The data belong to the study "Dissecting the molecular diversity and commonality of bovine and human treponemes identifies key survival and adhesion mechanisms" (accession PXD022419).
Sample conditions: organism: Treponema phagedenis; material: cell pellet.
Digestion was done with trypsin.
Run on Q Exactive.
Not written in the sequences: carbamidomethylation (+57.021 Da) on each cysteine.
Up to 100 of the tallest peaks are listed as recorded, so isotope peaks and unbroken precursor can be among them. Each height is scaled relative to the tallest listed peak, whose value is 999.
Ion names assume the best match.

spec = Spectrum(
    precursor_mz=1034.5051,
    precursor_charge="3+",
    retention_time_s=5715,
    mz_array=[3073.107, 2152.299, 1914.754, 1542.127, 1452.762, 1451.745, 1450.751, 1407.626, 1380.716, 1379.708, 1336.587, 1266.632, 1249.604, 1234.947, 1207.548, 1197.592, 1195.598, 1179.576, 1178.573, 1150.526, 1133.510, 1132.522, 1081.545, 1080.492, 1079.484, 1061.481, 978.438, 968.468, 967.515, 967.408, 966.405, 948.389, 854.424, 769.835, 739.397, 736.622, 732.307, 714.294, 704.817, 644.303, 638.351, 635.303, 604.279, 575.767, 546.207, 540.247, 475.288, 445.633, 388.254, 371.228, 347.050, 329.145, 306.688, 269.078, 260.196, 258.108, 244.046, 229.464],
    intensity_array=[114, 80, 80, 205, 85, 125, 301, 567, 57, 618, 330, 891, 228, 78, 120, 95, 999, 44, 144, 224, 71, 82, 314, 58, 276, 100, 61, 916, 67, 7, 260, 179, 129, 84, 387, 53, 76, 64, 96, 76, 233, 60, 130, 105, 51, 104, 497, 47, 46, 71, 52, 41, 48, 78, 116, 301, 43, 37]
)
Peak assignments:
mz,ion
260.196,y(2) +IK
388.254,y(3) +Q
475.288,y(4) +S
638.351,y(5) +Y
739.397,y(6) +T
854.424,y(7) +D
968.468,y(8) +N
1081.545,y(9) +L
1195.598,y(10) +N
1266.632,y(11) +A
1379.708,y(12) +L
1450.751,y(13) +A
732.307,b(7)
966.405,b(9) +YA
1079.484,b(10) +L
1150.526,b(11) +A
1207.548,b(12) +G
1336.587,b(13) +E
1407.626,b(14) +A
371.228,y(3)-NH3
1178.573,y(10)-NH3
1249.604,y(11)-NH3
714.294,b(7)-H2O
948.389,b(9)-H2O
1061.481,b(10)-H2O
1132.522,b(11)-H2O
258.108,int. AGE
329.145,int. AGEA
967.408,b(9) 13C
1080.492,b(10) 13C
1179.576,y(10)-NH3 13C
1380.716,y(12) 13C
1451.745,y(13) 13C
Match: TALDSEDYALAGEAMLALANLNDTYSQIK
Certainty: 99%
Competing matches: -
Modifications: none; Formula: C134H213N33O49S; Monoisotopic mass: 3100.4911 Da; Intensity explained: 81%; Bond coverage: 19 of 28; Neutral mass: 3100.493 Da